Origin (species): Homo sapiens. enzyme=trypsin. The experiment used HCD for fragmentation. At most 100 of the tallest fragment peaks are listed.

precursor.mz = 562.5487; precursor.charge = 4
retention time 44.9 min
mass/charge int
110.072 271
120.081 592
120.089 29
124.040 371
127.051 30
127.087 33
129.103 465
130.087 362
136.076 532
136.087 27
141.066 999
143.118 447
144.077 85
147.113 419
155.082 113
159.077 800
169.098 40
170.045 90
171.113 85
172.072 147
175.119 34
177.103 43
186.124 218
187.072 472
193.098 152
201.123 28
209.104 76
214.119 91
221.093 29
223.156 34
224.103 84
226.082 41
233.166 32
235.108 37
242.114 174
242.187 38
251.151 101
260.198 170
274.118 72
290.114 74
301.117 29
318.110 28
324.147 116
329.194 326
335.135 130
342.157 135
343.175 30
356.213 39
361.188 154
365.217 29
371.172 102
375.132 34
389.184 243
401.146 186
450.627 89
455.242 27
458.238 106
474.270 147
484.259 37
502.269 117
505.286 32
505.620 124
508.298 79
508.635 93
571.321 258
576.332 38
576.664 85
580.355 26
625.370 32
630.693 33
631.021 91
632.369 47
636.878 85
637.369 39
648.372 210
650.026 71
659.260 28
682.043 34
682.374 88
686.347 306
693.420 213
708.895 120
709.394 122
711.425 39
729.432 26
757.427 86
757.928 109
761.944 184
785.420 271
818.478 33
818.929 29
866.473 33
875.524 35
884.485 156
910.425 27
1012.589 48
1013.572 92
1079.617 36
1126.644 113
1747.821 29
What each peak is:
147.113: y1 +K
260.198: y2 +I
648.372: y6
818.478: y8 +GL
636.878: y12 2+
693.420: y13 2+ +L
761.944: y14 2+ +H
508.298: y14 3+
576.332: y16 3+ +GF
630.693: y17 3+ +Y
187.072: b2 +GE
301.117: b3 +N
129.103: y1-H2O
130.087: y1-NH3
242.187: y2-H2O
159.077: a2
224.103: int(PGS-H2O)
242.114: int(PGS)
335.135: int(NGY)
342.157: int(GFH)
389.184: int(PGSF)
455.242: int(GFHL)
502.269: int(PGSFI)
110.072: immonium H
120.081: immonium F
136.076: immonium Y
508.635: y14 3+ iso1
Matches: {"GENGYGFHLNAIRGLPGSFIK": 0.99}
PTMs: none | Formula: C103H155N29O28 | Monoisotopic mass: 2246.1596 Da | Precursor mass error: +2.7 ppm | Neutral mass: 2246.166 Da